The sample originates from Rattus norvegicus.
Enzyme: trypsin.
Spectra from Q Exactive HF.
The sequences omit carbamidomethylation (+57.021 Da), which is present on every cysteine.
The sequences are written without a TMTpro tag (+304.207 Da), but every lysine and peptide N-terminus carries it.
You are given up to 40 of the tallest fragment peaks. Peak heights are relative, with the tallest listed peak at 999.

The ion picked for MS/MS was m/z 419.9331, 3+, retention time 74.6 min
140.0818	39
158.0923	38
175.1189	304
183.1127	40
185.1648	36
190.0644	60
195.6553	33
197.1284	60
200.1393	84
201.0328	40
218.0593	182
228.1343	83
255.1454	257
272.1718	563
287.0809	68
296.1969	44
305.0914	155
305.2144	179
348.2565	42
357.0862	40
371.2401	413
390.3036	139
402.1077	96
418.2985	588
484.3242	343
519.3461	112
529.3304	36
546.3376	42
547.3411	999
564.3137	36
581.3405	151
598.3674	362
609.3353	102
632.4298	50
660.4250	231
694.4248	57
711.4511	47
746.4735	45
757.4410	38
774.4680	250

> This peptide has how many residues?
8 amino acid residues.

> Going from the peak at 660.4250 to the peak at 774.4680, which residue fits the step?
The gap amounts to 114.0430; the matching residue is asparagine (N) at residue mass 114.0429.

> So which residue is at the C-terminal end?
R = arginine.

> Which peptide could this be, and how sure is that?
LELNIVPR [0.99]

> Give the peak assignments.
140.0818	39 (n/a)
158.0923	38 (y1-NH3)
175.1189	304 (y1)
183.1127	40 (n/a)
185.1648	36 (n/a)
190.0644	60 (n/a)
195.6553	33 (n/a)
197.1284	60 (internal-VP)
200.1393	84 (internal-LN-CO)
201.0328	40 (n/a)
218.0593	182 (n/a)
228.1343	83 (internal-LN)
255.1454	257 (y2-NH3)
272.1718	563 (y2)
287.0809	68 (n/a)
296.1969	44 (n/a)
305.0914	155 (n/a)
305.2144	179 (whole tag)
348.2565	42 (n/a)
357.0862	40 (n/a)
371.2401	413 (y3)
390.3036	139 (a1)
402.1077	96 (n/a)
418.2985	588 (b1)
484.3242	343 (y4)
519.3461	112 (a2)
529.3304	36 (b2-H2O)
546.3376	42 (n/a)
547.3411	999 (b2)
564.3137	36 (n/a)
581.3405	151 (y5-NH3)
598.3674	362 (y5)
609.3353	102 (n/a)
632.4298	50 (a3)
660.4250	231 (b3)
694.4248	57 (y6-NH3)
711.4511	47 (y6)
746.4735	45 (a4)
757.4410	38 (b4-NH3)
774.4680	250 (b4)